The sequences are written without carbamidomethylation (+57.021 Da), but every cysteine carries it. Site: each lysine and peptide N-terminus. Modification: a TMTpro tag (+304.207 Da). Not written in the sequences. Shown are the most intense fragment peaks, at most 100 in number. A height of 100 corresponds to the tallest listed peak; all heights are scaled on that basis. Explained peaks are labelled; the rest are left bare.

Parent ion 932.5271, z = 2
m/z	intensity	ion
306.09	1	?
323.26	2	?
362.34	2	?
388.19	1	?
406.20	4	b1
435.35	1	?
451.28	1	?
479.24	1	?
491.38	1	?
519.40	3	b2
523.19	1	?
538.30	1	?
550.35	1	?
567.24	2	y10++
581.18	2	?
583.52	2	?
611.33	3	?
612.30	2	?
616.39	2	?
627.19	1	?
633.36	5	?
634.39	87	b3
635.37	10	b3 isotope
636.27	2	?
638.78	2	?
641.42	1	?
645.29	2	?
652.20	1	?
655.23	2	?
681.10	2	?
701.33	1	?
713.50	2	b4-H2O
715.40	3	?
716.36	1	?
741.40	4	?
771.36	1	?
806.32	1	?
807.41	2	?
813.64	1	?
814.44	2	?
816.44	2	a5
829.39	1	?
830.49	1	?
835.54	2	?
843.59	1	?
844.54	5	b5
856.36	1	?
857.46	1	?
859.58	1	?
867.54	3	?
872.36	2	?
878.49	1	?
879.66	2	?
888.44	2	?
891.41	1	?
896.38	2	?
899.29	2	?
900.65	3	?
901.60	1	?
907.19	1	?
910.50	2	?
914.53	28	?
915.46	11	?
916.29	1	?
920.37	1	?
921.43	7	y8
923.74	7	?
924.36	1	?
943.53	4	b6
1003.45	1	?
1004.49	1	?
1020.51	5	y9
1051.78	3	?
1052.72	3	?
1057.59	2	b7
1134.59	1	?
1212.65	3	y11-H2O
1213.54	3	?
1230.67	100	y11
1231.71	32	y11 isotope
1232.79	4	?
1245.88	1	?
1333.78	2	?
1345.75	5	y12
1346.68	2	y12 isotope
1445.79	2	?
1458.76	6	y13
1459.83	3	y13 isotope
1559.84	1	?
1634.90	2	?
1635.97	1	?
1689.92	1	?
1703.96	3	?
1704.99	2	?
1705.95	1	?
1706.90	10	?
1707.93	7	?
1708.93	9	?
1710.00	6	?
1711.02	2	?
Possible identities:
1. TLDPLVNTSSLIMR (99%)
Modifications: only the fixed ones
Theoretical neutral mass: 1863.0460 Da
Precursor mass error: -3.4 ppm
Intensity explained: 57%
Bonds covered: 7 of 13
From protein: Cytosolic carboxypeptidase 1 (AGTPBP1, Q9UPW5)
Location: 310-323
Residues the ladder does not order: T8-R14

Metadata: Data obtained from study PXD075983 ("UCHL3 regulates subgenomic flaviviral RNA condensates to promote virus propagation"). Sampled organism(s): Homo sapiens. Conditions of this sample: strain: HEK293; material: streptavidin pulldown of cell lysate; extract: biotinylated proteins (BASU proximity labelling, streptavidin enrichment); mixed conditions: ZIKV sfRNA-BoxB or control RNA motif, Zika virus or mock infection. Protease used: trypsin. Data were collected with CID fragmentation on Q Exactive HF. Fragment m/z values are accurate only to about 0.5.